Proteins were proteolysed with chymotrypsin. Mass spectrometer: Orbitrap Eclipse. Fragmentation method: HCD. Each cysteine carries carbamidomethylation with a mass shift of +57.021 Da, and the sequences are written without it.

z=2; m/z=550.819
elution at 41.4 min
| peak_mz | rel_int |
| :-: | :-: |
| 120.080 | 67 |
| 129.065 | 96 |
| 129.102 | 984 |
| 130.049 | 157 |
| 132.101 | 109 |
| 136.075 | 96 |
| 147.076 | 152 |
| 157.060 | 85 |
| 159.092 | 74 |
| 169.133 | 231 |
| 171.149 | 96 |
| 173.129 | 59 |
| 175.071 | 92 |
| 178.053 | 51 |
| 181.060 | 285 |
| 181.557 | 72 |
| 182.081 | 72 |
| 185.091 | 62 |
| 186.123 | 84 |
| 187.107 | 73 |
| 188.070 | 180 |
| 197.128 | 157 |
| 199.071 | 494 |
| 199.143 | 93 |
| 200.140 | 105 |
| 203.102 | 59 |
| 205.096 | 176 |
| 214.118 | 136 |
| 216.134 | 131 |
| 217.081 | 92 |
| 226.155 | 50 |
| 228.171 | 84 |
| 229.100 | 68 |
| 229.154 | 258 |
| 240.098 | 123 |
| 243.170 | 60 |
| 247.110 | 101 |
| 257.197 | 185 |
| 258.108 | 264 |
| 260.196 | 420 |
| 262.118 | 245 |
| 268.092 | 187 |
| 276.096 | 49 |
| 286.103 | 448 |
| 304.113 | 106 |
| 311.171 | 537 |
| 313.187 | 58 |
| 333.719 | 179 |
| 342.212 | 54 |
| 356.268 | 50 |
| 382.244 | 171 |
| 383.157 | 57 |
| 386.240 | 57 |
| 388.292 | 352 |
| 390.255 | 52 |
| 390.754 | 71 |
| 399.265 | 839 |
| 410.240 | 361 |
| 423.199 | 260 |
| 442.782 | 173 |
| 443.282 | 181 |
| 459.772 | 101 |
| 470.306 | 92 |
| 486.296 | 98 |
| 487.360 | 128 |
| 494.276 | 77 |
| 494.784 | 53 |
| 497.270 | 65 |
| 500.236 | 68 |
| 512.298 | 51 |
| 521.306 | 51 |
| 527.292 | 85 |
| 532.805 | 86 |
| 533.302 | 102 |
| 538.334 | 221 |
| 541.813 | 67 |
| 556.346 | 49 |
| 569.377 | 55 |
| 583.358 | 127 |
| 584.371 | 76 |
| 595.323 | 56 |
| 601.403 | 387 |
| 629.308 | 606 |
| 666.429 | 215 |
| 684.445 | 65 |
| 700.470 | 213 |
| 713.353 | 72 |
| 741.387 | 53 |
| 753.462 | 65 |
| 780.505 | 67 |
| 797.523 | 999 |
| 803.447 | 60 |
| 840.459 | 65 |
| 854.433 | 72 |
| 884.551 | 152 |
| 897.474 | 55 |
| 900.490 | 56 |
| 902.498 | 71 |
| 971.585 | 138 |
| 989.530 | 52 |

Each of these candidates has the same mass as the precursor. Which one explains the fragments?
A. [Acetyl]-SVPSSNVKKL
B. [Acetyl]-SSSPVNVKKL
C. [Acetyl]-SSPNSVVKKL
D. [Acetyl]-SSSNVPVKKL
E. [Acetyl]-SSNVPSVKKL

B, that is, [Acetyl]-SSSPVNVKKL.

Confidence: near certain, 99%
Identified fragments: 130.05 b1 | 132.10 y1 | 199.07 b2-H2O | 217.08 b2 | 243.17 y2-NH3 | 260.20 y2 | 286.10 b3-H2O | 304.11 b3 | 311.17 int. PVN | 313.19 int. VNV | 342.21 int. NVK | 383.16 b4-H2O | 388.29 y3 | 390.75 y7-NH3²⁺ | 399.27 y7²⁺ | 410.24 int. PVNV | 442.78 y8²⁺ | 443.28 y8²⁺ M+1 | 470.31 int. NVKK | 486.30 y9²⁺ | 487.36 y4 | 500.24 b5 | 538.33 int. PVNVK | 541.81 p-H2O²⁺ | 584.37 y5-NH3 | 601.40 y5 | 666.43 int. PVNVKK | 700.47 y6 | 797.52 y7 | 884.55 y8 | 971.59 y9